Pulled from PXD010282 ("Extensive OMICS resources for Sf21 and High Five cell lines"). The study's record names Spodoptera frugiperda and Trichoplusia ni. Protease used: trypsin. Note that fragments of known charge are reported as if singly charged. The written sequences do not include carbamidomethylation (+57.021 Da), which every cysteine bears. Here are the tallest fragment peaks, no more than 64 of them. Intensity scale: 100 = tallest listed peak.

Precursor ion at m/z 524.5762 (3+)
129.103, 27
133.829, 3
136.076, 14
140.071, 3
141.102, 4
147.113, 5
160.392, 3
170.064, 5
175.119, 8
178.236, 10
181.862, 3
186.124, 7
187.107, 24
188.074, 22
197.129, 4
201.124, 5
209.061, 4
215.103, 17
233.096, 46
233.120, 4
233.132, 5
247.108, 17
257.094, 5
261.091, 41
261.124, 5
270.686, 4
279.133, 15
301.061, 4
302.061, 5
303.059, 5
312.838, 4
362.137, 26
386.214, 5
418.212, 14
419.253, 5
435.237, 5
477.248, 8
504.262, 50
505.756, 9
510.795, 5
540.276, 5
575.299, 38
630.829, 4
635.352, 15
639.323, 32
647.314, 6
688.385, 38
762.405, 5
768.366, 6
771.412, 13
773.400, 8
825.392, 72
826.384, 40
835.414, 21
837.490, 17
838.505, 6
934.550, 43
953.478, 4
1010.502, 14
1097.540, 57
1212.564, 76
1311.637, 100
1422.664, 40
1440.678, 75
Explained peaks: 136.076 [imm Y]; 186.124 [int(GK)]; 187.107 [int(VD-CO)]; 215.103 [int(VD)]; 233.096 [a2]; 261.091 [b2]; 261.124 [y2-H2O]; 279.133 [y2]; 418.212 [y3-NH3]; 435.237 [y3]; 477.248 [y8^2+]; 505.756 [y9^2+]; 540.276 [y10-H2O^2+]; 639.323 [y5]; 647.314 [y12-H2O^2+]; 768.366 [y6]; 825.392 [y7]; 953.478 [y8]; 1010.502 [y9]; 1097.540 [y10]; 1212.564 [y11]; 1311.637 [y12]; 1422.664 [y13-H2O]; 1440.678 [y13]
Proposed sequence: MEVDSGKGEGFRPY
Estimated confidence: near certain, 99%
Modified residues: none | Formula: C68H102N18O23S | Calculated mass: 1570.7086 Da | Precursor error: -1.2 ppm | Cleavages seen: 11 of 13 | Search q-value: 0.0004